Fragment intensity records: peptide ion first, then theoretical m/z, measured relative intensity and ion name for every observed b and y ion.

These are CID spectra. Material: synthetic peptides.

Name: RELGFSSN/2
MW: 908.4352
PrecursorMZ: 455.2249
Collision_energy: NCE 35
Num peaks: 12
133.061 13 y1
220.093 21 y2
286.151 10 b2
307.125 55 y3
345.682 5 b6++
389.198 15 b7++
399.235 17 b3
511.215 10 y5
603.325 100 b5
624.299 8 y6
690.357 39 b6
777.389 63 b7

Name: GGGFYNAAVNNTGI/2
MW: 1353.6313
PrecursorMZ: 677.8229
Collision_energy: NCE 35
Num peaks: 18
290.171 5 y3
319.140 3 b4
404.214 8 y4
482.203 14 b5
518.257 95 y5
596.246 12 b6
617.325 45 y6
667.283 14 b7
688.362 18 y7
738.321 27 b8
759.400 19 y8
837.389 100 b9
873.442 19 y9
951.432 13 b10
1036.506 6 y10
1065.475 7 b11
1166.522 11 b12
1223.544 5 b13

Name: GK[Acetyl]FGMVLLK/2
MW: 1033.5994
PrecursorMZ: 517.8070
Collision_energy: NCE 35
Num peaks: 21
216.616 2 b4++
228.134 37 b2
260.197 8 y2
302.199 1 y5++
330.709 1 y6++
331.670 2 b6++
373.281 12 y3
375.203 23 b3
388.212 4 b7++
404.243 5 y7++
432.224 7 b4
444.754 6 b8++
472.349 12 y4
489.296 25 y8++
563.265 3 b5
603.390 6 y5
660.411 53 y6
662.333 10 b6
775.417 11 b7
807.480 100 y7
888.501 19 b8

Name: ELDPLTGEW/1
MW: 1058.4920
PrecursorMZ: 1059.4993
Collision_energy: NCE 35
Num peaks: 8
492.209 4 y4
568.298 6 b5
605.293 1 y5
669.345 17 b6
702.346 49 y6
726.367 10 b7
817.373 13 y7
855.409 100 b8

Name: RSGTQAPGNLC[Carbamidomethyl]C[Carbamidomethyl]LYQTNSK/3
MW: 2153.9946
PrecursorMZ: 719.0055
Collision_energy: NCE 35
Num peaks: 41
234.145 8 y2
244.140 3 b2
265.638 1 b5++
301.162 4 b3
348.188 18 y3
349.683 3 b7++
370.682 2 y6++
378.193 1 b8++
402.210 2 b4
427.224 2 y7++
435.215 7 b9++
449.235 49 y4
491.757 91 b10++
507.240 17 y8++
530.268 11 b5
571.772 38 b11++
577.294 49 y5
587.255 35 y9++
601.305 71 b6
643.797 23 y10++
651.788 16 b12++
698.358 17 b7
700.818 25 y11++
708.330 100 b13++
740.357 64 y6
755.379 4 b8
777.856 83 y13++
789.861 73 b14++
813.374 7 y14++
853.441 55 y7
869.422 16 b9
877.403 3 y15++
904.414 36 b16++
956.438 3 y17++
961.436 28 b17++
982.506 17 b10
1004.952 18 b18++
1013.472 44 y8
1142.537 9 b11
1173.503 32 y9
1286.587 3 y10

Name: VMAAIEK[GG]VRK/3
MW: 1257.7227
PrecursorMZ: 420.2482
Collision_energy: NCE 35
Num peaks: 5
231.116 6 b2
443.777 2 y6++
479.296 4 y7++
514.814 100 y8++
580.334 15 y9++

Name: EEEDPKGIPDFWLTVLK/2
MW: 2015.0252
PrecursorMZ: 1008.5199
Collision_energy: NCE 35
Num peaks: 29
460.313 2 y4
503.162 2 b4
511.289 2 y8++
573.397 2 y5
708.916 2 y12++
722.325 2 b12++
728.310 2 b6
757.443 100 y13++
759.476 3 y6
778.867 2 b13++
785.331 1 b7
814.956 3 y14++
829.391 2 b14++
879.477 6 y15++
898.415 18 b8
906.545 9 y7
935.467 1 b16++
943.999 2 y16++
1110.495 5 b10
1118.625 57 y9
1231.708 3 y10
1257.563 2 b11
1288.730 17 y11
1416.825 2 y12
1443.643 2 b12
1513.878 13 y13
1556.727 2 b13
1756.843 2 b15
1757.947 2 y15

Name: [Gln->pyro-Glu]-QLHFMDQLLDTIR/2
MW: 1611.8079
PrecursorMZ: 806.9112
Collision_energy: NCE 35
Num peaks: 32
288.203 12 y2
362.182 69 b3
365.727 16 y6++
378.163 5 b6++
389.251 30 y3
429.756 3 y7++
442.192 3 b7++
487.269 9 y8++
498.734 5 b8++
504.278 42 y4
509.251 60 b4
555.276 8 b9++
612.790 16 b10++
617.362 57 y5
626.324 7 y10++
640.291 28 b5
663.313 22 b11++
694.853 87 y11++
719.855 10 b12++
730.446 36 y6
751.395 15 y12++
755.318 75 b6
858.504 51 y7
883.377 37 b7
973.531 85 y8
996.461 66 b8
1104.572 100 y9
1109.545 31 b9
1224.572 31 b10
1251.640 60 y10
1325.620 7 b11
1438.703 15 b12

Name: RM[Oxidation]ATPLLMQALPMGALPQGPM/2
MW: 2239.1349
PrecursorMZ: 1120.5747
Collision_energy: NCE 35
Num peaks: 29
476.229 2 b4
529.244 57 y5
642.328 12 y6
670.365 2 b12++
686.365 3 b6
713.365 2 y7
770.387 3 y8
799.449 10 b7
856.456 4 b16++
901.427 2 y9
904.983 2 b17++
930.490 10 b8
997.523 15 b19++
998.480 98 y10
1046.049 3 b20++
1058.549 11 b9
1111.564 5 y11
1129.586 5 b10
1182.601 4 y12
1242.670 100 b11
1310.660 7 y13
1339.723 2 b12
1441.700 9 y14
1470.763 8 b13
1527.784 1 b14
1554.784 3 y15
1598.822 15 b15
1711.906 73 b16
1764.921 6 y17

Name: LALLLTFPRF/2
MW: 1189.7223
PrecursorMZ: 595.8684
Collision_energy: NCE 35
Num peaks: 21
185.128 5 b2
298.213 14 b3
322.187 4 y2
334.182 5 y5++
411.297 31 b4
419.240 31 y3
447.266 10 y7++
503.808 33 y8++
513.329 100 b9++
524.381 51 b5
539.326 34 y9++
566.309 48 y4
625.428 24 b6
667.356 63 y5
772.497 11 b7
780.440 48 y6
869.549 4 b8
893.524 19 y7
1006.608 5 y8
1025.651 21 b9
1077.646 5 y9